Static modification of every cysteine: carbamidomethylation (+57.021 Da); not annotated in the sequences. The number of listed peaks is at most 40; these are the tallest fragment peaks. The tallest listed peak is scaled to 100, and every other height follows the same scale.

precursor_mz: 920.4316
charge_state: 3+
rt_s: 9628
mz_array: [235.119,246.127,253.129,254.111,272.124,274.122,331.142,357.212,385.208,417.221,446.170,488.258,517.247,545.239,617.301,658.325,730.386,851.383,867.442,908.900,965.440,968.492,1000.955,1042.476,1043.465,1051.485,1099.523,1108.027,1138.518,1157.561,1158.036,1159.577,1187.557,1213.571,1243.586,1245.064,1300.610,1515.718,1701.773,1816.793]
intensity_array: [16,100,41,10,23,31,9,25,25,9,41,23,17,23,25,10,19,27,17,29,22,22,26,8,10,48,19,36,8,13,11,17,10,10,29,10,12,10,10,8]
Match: CIGDVITAIDGENTSNMTHLEAQNR (0.99)
Modifications: only the fixed ones
Formula: C111H183N35O43S2
Monoisotopic mass: 2758.2650 Da
Intensity explained: 80%
Backbone bonds with an ion: 18 of 24
Species: Homo sapiens
Neutral mass: 2758.273 Da
Peak assignments: y3 at 417.221 | y4 at 488.258 | y5 at 617.301 | y6 at 730.386 | y7 at 867.442 | y8 at 968.492 | y9 at 1099.523 | y10 at 1213.571 | y11 at 1300.610 | y15 at 1701.773 | y15^2 at 851.383 | y16 at 1816.793 | y16^2 at 908.900 | y17^2 at 965.440 | y18^2 at 1000.955 | y19^2 at 1051.485 | y20^2 at 1108.027 | y21^2 at 1157.561 | y23^2 at 1243.586 | b2 at 274.122 | b3 at 331.142 | b4 at 446.170 | b5 at 545.239 | b6 at 658.325 | y19-H2O^2 at 1042.476 | a2 at 246.127 | a5 at 517.247 | internal GDV at 272.124 | internal IGDV at 385.208

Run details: Sampled organism(s): Homo sapiens. The sample: material: peripheral blood mononuclear cell nuclear extract; treatment: none (nuclear proteome); extract: nuclear extract, FASP digest; method: label-free, SAX fractionation; fraction: SAX pH 4. Fragmentation | HCD.